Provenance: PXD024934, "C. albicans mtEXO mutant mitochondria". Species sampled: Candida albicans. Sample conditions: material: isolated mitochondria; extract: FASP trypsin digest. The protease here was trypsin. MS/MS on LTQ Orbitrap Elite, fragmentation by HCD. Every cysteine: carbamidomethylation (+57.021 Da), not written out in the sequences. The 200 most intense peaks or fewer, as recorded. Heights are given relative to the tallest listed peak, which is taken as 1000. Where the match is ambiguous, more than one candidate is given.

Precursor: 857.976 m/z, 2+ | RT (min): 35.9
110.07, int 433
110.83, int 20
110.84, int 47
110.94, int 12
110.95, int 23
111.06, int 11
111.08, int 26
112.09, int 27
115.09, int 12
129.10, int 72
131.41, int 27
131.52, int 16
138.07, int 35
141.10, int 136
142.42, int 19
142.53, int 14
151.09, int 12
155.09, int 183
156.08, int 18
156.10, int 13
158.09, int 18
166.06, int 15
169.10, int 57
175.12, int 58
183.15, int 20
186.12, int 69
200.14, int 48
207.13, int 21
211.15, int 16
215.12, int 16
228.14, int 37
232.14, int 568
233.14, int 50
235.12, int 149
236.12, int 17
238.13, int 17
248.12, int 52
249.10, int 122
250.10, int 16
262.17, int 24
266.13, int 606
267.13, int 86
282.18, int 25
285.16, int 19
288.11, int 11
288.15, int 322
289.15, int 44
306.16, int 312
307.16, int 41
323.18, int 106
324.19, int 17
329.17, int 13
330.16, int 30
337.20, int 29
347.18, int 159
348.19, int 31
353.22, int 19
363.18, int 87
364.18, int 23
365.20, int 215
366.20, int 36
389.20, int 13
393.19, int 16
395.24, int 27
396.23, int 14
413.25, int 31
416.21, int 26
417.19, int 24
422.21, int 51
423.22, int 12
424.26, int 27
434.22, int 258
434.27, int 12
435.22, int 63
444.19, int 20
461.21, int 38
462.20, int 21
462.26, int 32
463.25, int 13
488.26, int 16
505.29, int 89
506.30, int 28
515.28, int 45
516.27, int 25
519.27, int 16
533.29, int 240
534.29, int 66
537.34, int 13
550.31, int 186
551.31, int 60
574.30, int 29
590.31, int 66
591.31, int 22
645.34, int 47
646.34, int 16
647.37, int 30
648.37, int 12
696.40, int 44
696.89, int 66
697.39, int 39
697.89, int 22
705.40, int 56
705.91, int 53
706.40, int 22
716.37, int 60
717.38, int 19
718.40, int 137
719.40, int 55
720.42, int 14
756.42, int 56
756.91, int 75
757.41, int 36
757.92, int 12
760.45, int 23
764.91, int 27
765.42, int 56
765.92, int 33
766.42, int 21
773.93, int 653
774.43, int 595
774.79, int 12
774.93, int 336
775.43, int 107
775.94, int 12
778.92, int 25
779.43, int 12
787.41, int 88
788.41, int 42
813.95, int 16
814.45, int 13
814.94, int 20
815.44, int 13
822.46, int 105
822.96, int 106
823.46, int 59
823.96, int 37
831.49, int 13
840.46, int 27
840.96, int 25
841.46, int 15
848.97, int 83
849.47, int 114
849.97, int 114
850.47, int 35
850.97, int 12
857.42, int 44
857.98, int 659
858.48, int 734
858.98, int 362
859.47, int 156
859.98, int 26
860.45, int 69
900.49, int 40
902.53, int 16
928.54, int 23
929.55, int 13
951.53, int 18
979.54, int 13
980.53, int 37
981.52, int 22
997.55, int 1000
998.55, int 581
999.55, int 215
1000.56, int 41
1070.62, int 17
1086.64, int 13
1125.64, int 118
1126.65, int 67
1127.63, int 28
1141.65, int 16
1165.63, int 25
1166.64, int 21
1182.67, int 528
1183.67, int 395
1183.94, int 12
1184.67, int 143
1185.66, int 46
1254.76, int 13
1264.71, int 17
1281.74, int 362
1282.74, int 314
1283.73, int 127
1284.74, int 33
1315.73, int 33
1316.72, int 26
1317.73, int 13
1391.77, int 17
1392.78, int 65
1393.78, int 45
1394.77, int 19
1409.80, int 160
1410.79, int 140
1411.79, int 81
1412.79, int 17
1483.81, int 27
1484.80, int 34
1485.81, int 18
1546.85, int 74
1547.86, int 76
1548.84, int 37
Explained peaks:
- y1, 175.12
- y2, 232.14
- y4, 461.21
- y5, 574.30
- y6, 645.34
- y7, 716.37
- y8, 787.41
- y9, 900.49
- y10, 997.55
- y11, 1125.64
- y12, 1182.67
- y13, 1281.74
- y14, 1409.80
- y14²⁺, 705.40
- y15, 1546.85
- y15²⁺, 773.93
- y16²⁺, 822.46
- b2, 169.10
- b3, 306.16
- b4, 434.22
- b5, 533.29
- b6, 590.31
- b7, 718.40
- b9, 928.54
- b11, 1070.62
- b12, 1141.65
- b15, 1483.81
- y1-NH3, 158.09
- y2-NH3, 215.12
- y4-NH3, 444.19
- y10-H2O, 979.54
- y10-NH3, 980.53
- y12-NH3, 1165.63
- y13-NH3, 1264.71
- y14-NH3, 1392.78
- y14-H2O²⁺, 696.40
- y14-NH3²⁺, 696.89
- y15-NH3²⁺, 765.42
- y16-NH3²⁺, 813.95
- b2-H2O, 151.09
- b3-H2O, 288.15
- b4-H2O, 416.21
- b4-NH3, 417.19
- b5-H2O, 515.28
- a2, 141.10
- a5, 505.29
- precursor-H2O²⁺, 848.97
- precursor-NH3²⁺, 849.47
- precursor²⁺, 857.98
- int. PI-CO, 183.15
- int. GK, 186.12
- int. QV-CO, 200.14
- int. PH-CO, 207.13
- int. PI, 211.15
- int. QV, 228.14
- int. PH, 235.12
- int. HQ-CO, 238.13
- int. HQ, 266.13
- int. PIA, 282.18
- int. QVG, 285.16
- int. PIAA, 353.22
- int. PHQ, 363.18
- int. HQV, 365.20
- int. QVGK, 413.25
- int. HQVG, 422.21
- int. PIAAA, 424.26
- int. PHQVG, 519.27
- int. PIAAAI, 537.34
- int. PHQVGK, 647.37
- H immonium, 110.07
- R-NH3 immonium, 112.09
- y2 isotope, 233.14
- int. PH isotope, 236.12
- int. HQ isotope, 267.13
- b3-H2O isotope, 289.15
- b3 isotope, 307.16
- int. PHQ isotope, 364.18
- int. HQV isotope, 366.20
- int. HQVG isotope, 423.22
- b4 isotope, 435.22
- a5 isotope, 506.30
- b5 isotope, 534.29
- b6 isotope, 591.31
- y6 isotope, 646.34
- int. PHQVGK isotope, 648.37
- y14-NH3²⁺ isotope, 697.39
- y14²⁺ isotope, 705.91
- y7 isotope, 717.38
- b7 isotope, 719.40
- y15-NH3²⁺ isotope, 765.92
- y15-NH3²⁺ 2nd isotope, 766.42
- y15²⁺ isotope, 774.43
- y15²⁺ 2nd isotope, 774.93
- y15²⁺ 3rd isotope, 775.43
- y8 isotope, 788.41
- y16-NH3²⁺ isotope, 814.45
- y16²⁺ isotope, 822.96
- y16²⁺ 2nd isotope, 823.46
- y16²⁺ 3rd isotope, 823.96
- precursor-NH3²⁺ isotope, 849.97
- precursor-NH3²⁺ 2nd isotope, 850.47
- precursor-NH3²⁺ 3rd isotope, 850.97
- precursor²⁺ isotope, 858.48
- precursor²⁺ 2nd isotope, 858.98
- precursor²⁺ 3rd isotope, 859.47
- b9 isotope, 929.55
- y10-NH3 isotope, 981.52
- y10 isotope, 998.55
- y10 2nd isotope, 999.55
- y10 3rd isotope, 1000.56
- y11 isotope, 1126.65
- y12-NH3 isotope, 1166.64
- y12 isotope, 1183.67
- y12 2nd isotope, 1184.67
- y12 3rd isotope, 1185.66
- y13 isotope, 1282.74
- y13 2nd isotope, 1283.73
- y13 3rd isotope, 1284.74
- y14-NH3 isotope, 1393.78
- y14-NH3 2nd isotope, 1394.77
- y14 isotope, 1410.79
- y14 2nd isotope, 1411.79
- y14 3rd isotope, 1412.79
- b15 isotope, 1484.80
- b15 2nd isotope, 1485.81
- y15 isotope, 1547.86
Likeliest peptide: APHQVGKPIAAAINDGR
Match confidence: confident, 99%
Chemical formula: C74H123N25O22 | Calculated monoisotopic mass: 1713.9275 Da | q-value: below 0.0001 | Protein match: Acetyl-CoA hydrolase (ACH1, P83773) | Protein positions: 92-108 | Precursor neutral mass: 1713.937 Da | Order not shown by the fragments: N14-D15